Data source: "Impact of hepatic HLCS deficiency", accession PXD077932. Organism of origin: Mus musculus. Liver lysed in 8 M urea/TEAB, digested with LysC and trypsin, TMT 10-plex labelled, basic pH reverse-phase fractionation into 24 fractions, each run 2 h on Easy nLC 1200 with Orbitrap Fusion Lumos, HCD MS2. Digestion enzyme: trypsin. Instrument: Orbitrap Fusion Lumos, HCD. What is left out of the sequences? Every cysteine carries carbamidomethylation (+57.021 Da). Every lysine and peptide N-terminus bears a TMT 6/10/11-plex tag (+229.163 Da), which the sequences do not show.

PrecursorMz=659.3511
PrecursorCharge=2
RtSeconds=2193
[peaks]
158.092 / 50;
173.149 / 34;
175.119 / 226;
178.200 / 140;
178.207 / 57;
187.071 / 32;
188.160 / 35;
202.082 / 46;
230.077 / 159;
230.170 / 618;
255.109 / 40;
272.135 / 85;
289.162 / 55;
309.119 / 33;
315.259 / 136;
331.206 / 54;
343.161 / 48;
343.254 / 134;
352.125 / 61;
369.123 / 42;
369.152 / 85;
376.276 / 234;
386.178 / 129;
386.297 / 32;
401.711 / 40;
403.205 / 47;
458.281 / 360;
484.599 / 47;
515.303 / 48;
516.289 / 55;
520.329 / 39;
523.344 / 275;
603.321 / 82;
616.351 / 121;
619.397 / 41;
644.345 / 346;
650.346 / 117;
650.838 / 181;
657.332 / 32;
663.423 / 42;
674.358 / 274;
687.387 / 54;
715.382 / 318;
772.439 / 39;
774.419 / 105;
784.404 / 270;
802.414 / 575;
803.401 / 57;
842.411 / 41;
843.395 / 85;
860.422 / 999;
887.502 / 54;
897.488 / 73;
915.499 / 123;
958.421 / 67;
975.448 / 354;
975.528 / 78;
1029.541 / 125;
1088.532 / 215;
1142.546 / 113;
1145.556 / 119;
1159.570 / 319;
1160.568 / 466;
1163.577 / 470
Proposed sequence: LDGEASINNR [0.99]
PTMs: only the fixed ones; Molecular formula: C51[13C]4H93N16[15N]O20; Mass error: -0.8 ppm; Cleavages seen: 9 of 9; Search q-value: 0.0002; Precursor neutral mass: 1316.688 Da
Peak assignments: [(175.119, "y1"), (289.162, "y2"), (403.205, "y3"), (516.289, "y4"), (603.321, "y5"), (674.358, "y6"), (803.401, "y7"), (860.422, "y8"), (975.448, "y9"), (343.254, "b1"), (458.281, "b2"), (515.303, "b3"), (644.345, "b4"), (715.382, "b5"), (802.414, "b6"), (915.499, "b7"), (1029.541, "b8"), (158.092, "y1-NH3"), (272.135, "y2-NH3"), (386.178, "y3-NH3"), (657.332, "y6-NH3"), (842.411, "y8-H2O"), (843.395, "y8-NH3"), (958.421, "y9-NH3"), (784.404, "b6-H2O"), (897.488, "b7-H2O"), (315.259, "a1"), (616.351, "a4"), (687.387, "a5"), (774.419, "a6"), (887.502, "a7"), (650.346, "p-H2O++"), (650.838, "p-NH3++"), (187.071, "internal-GE"), (230.170, "whole tag")]